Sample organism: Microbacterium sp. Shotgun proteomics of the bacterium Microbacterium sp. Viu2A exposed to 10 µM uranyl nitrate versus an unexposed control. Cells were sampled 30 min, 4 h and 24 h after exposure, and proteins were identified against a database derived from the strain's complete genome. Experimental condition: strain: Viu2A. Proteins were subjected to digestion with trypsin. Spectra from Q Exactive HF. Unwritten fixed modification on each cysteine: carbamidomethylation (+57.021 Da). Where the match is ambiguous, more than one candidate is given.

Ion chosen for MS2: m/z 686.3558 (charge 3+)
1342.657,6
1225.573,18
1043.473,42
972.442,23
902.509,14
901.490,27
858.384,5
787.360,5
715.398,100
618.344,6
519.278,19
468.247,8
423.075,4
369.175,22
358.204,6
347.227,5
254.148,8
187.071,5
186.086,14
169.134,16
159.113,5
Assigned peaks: 186.086 -> b(2), 187.071 -> int GE, 254.148 -> int PVG, 347.227 -> y(3), 358.204 -> y(7)²⁺, 369.175 -> int PVGD, 468.247 -> int PVGDV, 519.278 -> y(5), 618.344 -> y(6), 715.398 -> y(7), 901.490 -> y(9), 972.442 -> b(9), 1043.473 -> b(10), 1225.573 -> b(12)-H2O, 1342.657 -> b(13)
Potential peptides: {"GQEVRDTGEAISVPVGDVTK": "high, 90%"}
Modified residues: none | Formula: C86H145N25O33 | Precursor mass error: +0.9 ppm | Backbone bonds with an ion: 8 of 19 | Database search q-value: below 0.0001 | Protein: F0F1 ATP synthase subunit beta (atpD, A0ACD4B2A3) | Observed mass: 2056.046 Da